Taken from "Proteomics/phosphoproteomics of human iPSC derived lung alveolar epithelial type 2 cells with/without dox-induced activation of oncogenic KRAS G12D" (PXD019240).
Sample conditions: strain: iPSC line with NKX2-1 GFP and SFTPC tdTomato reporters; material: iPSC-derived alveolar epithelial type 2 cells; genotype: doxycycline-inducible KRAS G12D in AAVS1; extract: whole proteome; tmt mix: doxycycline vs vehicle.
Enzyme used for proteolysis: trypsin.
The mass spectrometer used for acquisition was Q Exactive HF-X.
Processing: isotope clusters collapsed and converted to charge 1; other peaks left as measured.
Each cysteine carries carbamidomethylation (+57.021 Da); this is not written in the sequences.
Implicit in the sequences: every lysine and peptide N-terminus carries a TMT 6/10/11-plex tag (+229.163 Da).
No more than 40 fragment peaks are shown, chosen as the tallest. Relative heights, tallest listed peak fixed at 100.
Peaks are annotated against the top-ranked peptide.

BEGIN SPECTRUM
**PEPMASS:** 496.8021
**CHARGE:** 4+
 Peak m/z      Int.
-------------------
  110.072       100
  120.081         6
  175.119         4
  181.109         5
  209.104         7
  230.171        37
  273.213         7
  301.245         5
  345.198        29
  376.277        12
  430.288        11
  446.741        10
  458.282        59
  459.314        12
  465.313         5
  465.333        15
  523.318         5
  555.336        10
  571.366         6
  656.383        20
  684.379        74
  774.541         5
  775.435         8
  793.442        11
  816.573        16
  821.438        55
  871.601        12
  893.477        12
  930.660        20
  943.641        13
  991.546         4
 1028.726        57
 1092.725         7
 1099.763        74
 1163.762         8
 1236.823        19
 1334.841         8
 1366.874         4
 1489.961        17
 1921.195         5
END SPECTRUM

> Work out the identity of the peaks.
376.28 y1, 1092.73 y5, 1163.76 y6, 345.20 b1, 458.28 b2, 555.34 b3, 684.38 b4, 821.44 b5, 446.74 b6²⁺, 991.55 b7, 459.31 y2-CH4SO, 816.57 y3-CH4SO, 1028.73 y5-CH4SO, 1099.76 y6-CH4SO, 1236.82 y7-CH4SO, 430.29 a2, 656.38 a4, 793.44 a5, 181.11 internal-HA-CO, 209.10 internal-HA, 110.07 immonium H, 230.17 tag ion

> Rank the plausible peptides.
1. DLPEHAVLKM[+15.9949]K	99%

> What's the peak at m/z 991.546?
m/z 991.546, ion b7, the first 7 residues (DLPEHAV), charge 1+.